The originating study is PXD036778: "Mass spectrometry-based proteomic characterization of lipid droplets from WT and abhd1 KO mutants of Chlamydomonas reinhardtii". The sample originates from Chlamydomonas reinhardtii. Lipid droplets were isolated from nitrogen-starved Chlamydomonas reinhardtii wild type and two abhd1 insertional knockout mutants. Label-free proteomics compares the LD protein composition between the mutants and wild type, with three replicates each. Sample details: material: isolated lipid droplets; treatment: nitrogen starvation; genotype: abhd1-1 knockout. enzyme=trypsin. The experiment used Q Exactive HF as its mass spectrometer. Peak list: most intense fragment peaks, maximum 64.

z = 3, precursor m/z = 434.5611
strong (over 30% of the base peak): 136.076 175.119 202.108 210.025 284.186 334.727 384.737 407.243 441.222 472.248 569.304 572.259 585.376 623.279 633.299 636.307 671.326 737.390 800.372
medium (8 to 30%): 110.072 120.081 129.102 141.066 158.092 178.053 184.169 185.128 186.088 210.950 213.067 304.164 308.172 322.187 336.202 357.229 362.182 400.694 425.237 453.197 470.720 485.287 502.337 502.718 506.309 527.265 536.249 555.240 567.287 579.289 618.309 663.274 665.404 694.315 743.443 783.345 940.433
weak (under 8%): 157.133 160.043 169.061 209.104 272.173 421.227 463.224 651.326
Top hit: VVHAVYPDM[Oxidation]VR
Est. probability: 0.99
Modified residues: oxidation on M9
Elemental formula: C58H92N16O16S
Mass error: +1.3 ppm
Share of listed intensity explained: 25%
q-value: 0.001
From protein: 3-dehydrosphinganine reductase (CHLRE_17g702750v5, A0A2K3CP34)
Position in protein: 131-141
Neutral mass: 1300.661 Da
Specificity: one end was not made by the enzyme
Order taken from the database: V1-H3, M9-V10
Fragment annotation: {"y(5)-64": 569.304, "b(4)": 407.243, "b(8)(2+)": 441.222, "y(4)-64": 472.248, "y(1)": 175.119, "imm Y": 136.076, "y(5)": 633.299, "y(4)": 536.249, "b(5)": 506.309, "b(3)": 336.202, "imm H": 110.072, "y(1)-17": 158.092, "y(3)": 421.227}